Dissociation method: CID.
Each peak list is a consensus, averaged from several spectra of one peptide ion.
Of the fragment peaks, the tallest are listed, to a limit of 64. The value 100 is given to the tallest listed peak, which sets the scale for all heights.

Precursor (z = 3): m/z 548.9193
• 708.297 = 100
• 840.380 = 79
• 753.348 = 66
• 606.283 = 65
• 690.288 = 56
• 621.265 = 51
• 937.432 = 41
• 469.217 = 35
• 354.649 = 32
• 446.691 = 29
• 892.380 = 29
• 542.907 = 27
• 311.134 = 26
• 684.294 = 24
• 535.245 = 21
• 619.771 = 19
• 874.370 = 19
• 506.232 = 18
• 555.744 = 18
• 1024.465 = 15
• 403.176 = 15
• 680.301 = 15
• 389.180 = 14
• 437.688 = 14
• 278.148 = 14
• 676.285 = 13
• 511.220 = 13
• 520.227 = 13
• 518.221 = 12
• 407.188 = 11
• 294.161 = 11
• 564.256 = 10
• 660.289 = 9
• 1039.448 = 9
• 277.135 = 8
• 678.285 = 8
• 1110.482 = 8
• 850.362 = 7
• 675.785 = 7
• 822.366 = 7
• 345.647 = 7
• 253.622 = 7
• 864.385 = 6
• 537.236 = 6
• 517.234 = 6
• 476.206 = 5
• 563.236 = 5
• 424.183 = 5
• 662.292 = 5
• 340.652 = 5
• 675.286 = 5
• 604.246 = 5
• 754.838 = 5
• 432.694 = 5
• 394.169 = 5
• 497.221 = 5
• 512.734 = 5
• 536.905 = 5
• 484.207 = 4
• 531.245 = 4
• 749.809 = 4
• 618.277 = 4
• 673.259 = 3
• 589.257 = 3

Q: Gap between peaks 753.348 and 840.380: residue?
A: The step is 87.032; serine (S) has residue mass 87.032 and matches it.

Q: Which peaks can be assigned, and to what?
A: [(253.622, "b4(2+)"), (277.135, "b2-17"), (278.148, "y2"), (294.161, "b2"), (311.134, "b5(2+)"), (345.647, "b6-18(2+)"), (354.649, "b6(2+)"), (389.180, "y3-18"), (394.169, "b7-18(2+)"), (403.176, "b7(2+)"), (407.188, "y3"), (437.688, "b8-18(2+)"), (446.691, "b8(2+)"), (469.217, "y8(2+)"), (476.206, "int(FAQE)"), (484.207, "int(RPDD)"), (506.232, "b4"), (511.220, "b9-18(2+)"), (512.734, "y9(2+)"), (517.234, "y4-18"), (518.221, "y4-17"), (520.227, "b9(2+)"), (531.245, "int(PSFAQ)"), (535.245, "y4"), (542.907, "precursor-18(3+)"), (555.744, "b10(2+)"), (589.257, "y5-17"), (604.246, "b5-17"), (606.283, "y5"), (619.771, "b11(2+)"), (621.265, "b5"), (660.289, "int(PSFAQE)"), (675.286, "b12-18(2+)"), (675.785, "b12-17(2+)"), (676.285, "y12(2+)"), (680.301, "a6"), (684.294, "b12(2+)"), (690.288, "b6-18"), (708.297, "b6"), (749.809, "b13(2+)"), (753.348, "y6"), (822.366, "y7-18"), (840.380, "y7"), (864.385, "a8"), (874.370, "b8-18"), (892.380, "b8"), (937.432, "y8"), (1024.465, "y9"), (1039.448, "b9"), (1110.482, "b10")]

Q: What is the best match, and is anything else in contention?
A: HRPDDSPSFAQEMK
P(correct): 99%